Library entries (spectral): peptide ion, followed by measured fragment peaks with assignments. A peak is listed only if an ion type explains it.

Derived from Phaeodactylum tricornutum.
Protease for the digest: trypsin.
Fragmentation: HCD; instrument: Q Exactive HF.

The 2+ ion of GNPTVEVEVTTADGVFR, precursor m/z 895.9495
<peaks>
m/z 102.0552, ab 0.05, ion E immonium;
m/z 120.0807, ab 0.15, ion F immonium;
m/z 171.1122, ab 0.22, ion int PT-CO;
m/z 172.0713, ab 0.10, ion b2;
m/z 175.1188, ab 0.30, ion y1;
m/z 181.0968, ab 0.51, ion int PT-H2O;
m/z 183.1118, ab 0.09, ion int TV-H2O;
m/z 199.1078, ab 0.32, ion int PT;
m/z 201.1225, ab 0.11, ion int TV;
m/z 212.1027, ab 0.12, ion int NP;
m/z 229.1173, ab 0.11, ion int VE;
m/z 252.0969, ab 0.10, ion b3-NH3;
m/z 269.1225, ab 0.05, ion b3;
m/z 280.1642, ab 0.29, ion int PTV-H2O;
m/z 298.1753, ab 0.10, ion int PTV;
m/z 352.1609, ab 0.39, ion b4-H2O;
m/z 353.1418, ab 0.08, ion b4-NH3;
m/z 427.2194, ab 0.34, ion int PTVE;
m/z 451.2262, ab 0.13, ion b5-H2O;
m/z 452.2136, ab 0.12, ion b5-NH3;
m/z 478.2762, ab 1.00, ion y4;
m/z 526.2828, ab 0.09, ion int PTVEV;
m/z 581.2560, ab 0.11, ion b6-NH3;
m/z 593.3004, ab 0.05, ion y5;
m/z 664.3372, ab 0.06, ion y6;
m/z 765.3906, ab 0.19, ion y7;
m/z 866.4346, ab 0.46, ion y8;
m/z 965.5058, ab 0.48, ion y9;
m/z 1094.5476, ab 0.63, ion y10;
m/z 1193.6122, ab 0.51, ion y11;
m/z 1304.6456, ab 0.16, ion y12-H2O;
m/z 1305.6274, ab 0.11, ion y12-NH3;
m/z 1322.6562, ab 0.69, ion y12;
m/z 1421.7277, ab 0.28, ion y13
</peaks>
How sure: 0.99

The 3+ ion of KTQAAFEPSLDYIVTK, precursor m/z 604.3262
<peaks>
m/z 101.0714, ab 0.12, ion Q immonium;
m/z 102.0555, ab 0.33, ion E immonium;
m/z 120.0810, ab 1.00, ion F immonium;
m/z 129.1020, ab 0.57, ion y1-H2O;
m/z 130.0866, ab 0.43, ion y1-NH3;
m/z 136.0760, ab 0.49, ion Y immonium;
m/z 147.1130, ab 0.35, ion y1;
m/z 212.1383, ab 0.06, ion b2-H2O;
m/z 248.1615, ab 0.35, ion y2;
m/z 301.1502, ab 0.09, ion int TQA;
m/z 347.2284, ab 0.13, ion y3;
m/z 392.1822, ab 0.30, ion int LDY;
m/z 413.2041, ab 0.09, ion int PSLD;
m/z 479.2136, ab 0.10, ion int SLDY;
m/z 491.2517, ab 0.09, ion int DYIV;
m/z 500.2829, ab 0.27, ion b5;
m/z 576.2661, ab 0.08, ion int PSLDY;
m/z 623.3712, ab 0.09, ion y5;
m/z 647.3526, ab 0.25, ion b6;
m/z 689.3498, ab 0.11, ion int PSLDYI;
m/z 738.4056, ab 0.15, ion y6;
m/z 776.3914, ab 0.37, ion b7;
m/z 851.4942, ab 0.14, ion y7;
m/z 938.5155, ab 0.15, ion y8;
m/z 1035.5760, ab 0.09, ion y9
</peaks>
How sure: 0.99

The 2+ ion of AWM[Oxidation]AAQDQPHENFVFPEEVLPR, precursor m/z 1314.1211
<peaks>
m/z 175.1183, ab 0.07, ion y1;
m/z 235.1173, ab 0.12, ion int PH;
m/z 272.1706, ab 0.14, ion y2;
m/z 341.1622, ab 0.08, ion b3-CH4SO;
m/z 385.2540, ab 0.09, ion y3;
m/z 405.1569, ab 0.15, ion b3;
m/z 484.3252, ab 0.09, ion y4;
m/z 613.3594, ab 0.13, ion y5;
m/z 839.4587, ab 1.00, ion y7;
m/z 986.5272, ab 0.55, ion y8;
m/z 1346.7046, ab 0.27, ion y11;
m/z 1475.7390, ab 0.12, ion y12;
m/z 1709.8510, ab 0.47, ion y14
</peaks>
How sure: 0.99

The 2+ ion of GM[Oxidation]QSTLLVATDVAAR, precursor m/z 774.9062
<peaks>
m/z 101.0715, ab 0.36, ion Q immonium;
m/z 141.0657, ab 0.14, ion b2-CH4SO;
m/z 175.1192, ab 0.80, ion y1;
m/z 205.0638, ab 0.36, ion b2;
m/z 269.1236, ab 0.14, ion b3-CH4SO;
m/z 317.1906, ab 0.12, ion y3;
m/z 333.1212, ab 0.15, ion b3;
m/z 416.2635, ab 0.56, ion y4;
m/z 531.2852, ab 0.13, ion y5;
m/z 632.3286, ab 0.30, ion y6;
m/z 703.3774, ab 0.82, ion y7;
m/z 802.4444, ab 1.00, ion y8;
m/z 915.5287, ab 0.98, ion y9;
m/z 1028.6072, ab 0.40, ion y10;
m/z 1129.6534, ab 0.20, ion y11;
m/z 1216.7089, ab 0.26, ion y12
</peaks>
How sure: 0.99